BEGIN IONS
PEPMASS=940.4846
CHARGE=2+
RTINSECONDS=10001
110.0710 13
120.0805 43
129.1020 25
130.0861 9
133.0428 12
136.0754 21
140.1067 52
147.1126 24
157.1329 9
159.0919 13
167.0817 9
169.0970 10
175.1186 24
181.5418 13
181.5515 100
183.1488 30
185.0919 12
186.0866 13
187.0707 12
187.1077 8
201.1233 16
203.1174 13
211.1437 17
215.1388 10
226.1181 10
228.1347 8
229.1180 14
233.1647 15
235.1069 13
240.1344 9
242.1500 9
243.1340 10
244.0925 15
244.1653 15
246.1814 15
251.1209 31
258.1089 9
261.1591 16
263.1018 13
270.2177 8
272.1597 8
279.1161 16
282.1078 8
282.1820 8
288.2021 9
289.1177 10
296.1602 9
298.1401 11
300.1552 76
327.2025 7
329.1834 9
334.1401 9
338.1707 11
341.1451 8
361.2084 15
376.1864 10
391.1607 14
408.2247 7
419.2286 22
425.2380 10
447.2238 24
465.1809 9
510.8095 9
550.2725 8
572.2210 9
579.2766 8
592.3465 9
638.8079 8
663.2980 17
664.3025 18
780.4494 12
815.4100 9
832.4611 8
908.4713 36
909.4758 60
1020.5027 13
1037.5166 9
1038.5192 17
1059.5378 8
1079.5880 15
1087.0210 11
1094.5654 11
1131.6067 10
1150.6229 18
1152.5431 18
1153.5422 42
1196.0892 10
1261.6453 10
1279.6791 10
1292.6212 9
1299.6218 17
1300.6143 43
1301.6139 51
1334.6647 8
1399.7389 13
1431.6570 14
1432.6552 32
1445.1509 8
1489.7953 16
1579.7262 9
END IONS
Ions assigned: [(147.1126, "y1 +K"), (408.2247, "y3 +NF"), (592.3465, "y4 +K[+56.0262]"), (1079.5880, "y8"), (1150.6229, "y9 +A"), (1279.6791, "y10 +E"), (1489.7953, "y12 +PL"), (263.1018, "b2 +FD"), (391.1607, "b3 +Q"), (129.1020, "y1-H2O"), (130.0861, "y1-NH3"), (1261.6453, "y10-H2O"), (235.1069, "a2"), (120.0805, "Imm-F"), (159.0919, "Imm-W")]
Hits:
* FDQPLEASTWLK[+56.0262]NFK, 40%
Neutral mass: 1878.955 Da

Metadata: Organisms in this study: Escherichia coli and Homo sapiens. Recorded for this sample: strain: A549; material: cells; treatment: 4% formaldehyde fixation; dose: 1 mM labeling reagent; time: 30 min labeling; medium: Ham's F-12K with 10% FBS. Digested with trypsin. Fragment spectra were generated by HCD and measured on Orbitrap Eclipse.